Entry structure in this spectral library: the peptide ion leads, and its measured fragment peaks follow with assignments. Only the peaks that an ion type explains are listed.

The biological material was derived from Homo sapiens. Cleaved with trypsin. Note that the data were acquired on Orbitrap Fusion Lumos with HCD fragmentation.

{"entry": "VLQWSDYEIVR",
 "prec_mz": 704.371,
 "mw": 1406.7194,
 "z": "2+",
 "mzs": [136.076,159.092,175.120,185.165,213.161,341.220,589.288,679.383,794.405,881.442,1067.520,1178.558,1195.582],
 "intensities": [41,32,100,48,22,18,19,29,14,57,71,15,25],
 "ann": ["immonium Y","immonium W","y1","a2","b2","b3","y9-18^2","y5","y6","y7","y8","y9-17","y9"]}
Match probability: 95%

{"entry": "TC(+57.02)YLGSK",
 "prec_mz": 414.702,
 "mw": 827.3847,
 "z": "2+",
 "mzs": [129.103,130.087,133.044,136.076,147.114,216.137,234.091,234.147,262.086,291.168,404.253,567.317,727.348],
 "intensities": [100,33,9,40,50,9,8,16,18,44,25,36,20],
 "ann": ["y1-18","y1-17","immonium C(cam)","immonium Y","y1","y2-18","a2","y2","b2","y3","y4","y5","y6"]}
Match probability: 99%